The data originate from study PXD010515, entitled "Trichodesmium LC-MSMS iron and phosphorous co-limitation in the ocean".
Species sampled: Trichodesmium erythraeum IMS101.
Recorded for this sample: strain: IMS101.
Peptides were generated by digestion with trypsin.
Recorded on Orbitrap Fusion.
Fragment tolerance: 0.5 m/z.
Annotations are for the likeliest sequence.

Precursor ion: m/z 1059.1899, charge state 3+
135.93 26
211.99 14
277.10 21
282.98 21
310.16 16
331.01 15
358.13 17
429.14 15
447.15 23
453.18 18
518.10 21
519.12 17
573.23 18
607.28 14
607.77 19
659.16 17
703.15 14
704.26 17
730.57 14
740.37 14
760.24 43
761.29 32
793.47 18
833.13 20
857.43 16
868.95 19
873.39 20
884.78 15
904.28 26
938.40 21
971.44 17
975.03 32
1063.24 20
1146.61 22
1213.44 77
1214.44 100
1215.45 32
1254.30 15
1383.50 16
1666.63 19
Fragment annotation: 135.93 immonium Y, 277.10 b2, 310.16 y2, 429.14 y3-H2O, 447.15 y3, 518.10 y4, 607.28 b5, 703.15 y6, 760.24 y7, 833.13 y16++, 857.43 y24+++, 873.39 y8, 938.40 b8, 1063.24 y20++, 1213.44 y11, 1383.50 y13
Putative peptide: YLSENSPFIVSC(cam)IPNAGLPENIGGQAHYK
ID confidence: highly likely
Modified residues: carbamidomethylation on C12 | Intensity explained: 41% | Bond coverage: 13 of 28 | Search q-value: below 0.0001 | Protein match: Methionine synthase (Tery_1073, Q116Y2) | Protein positions: 242-270 | Stretches of unproven order: Y1-L2, S3-N5, S6-F8, V10-I13, P14-A16, G17-L18, P19-N21, G24-Q25, Y28-K29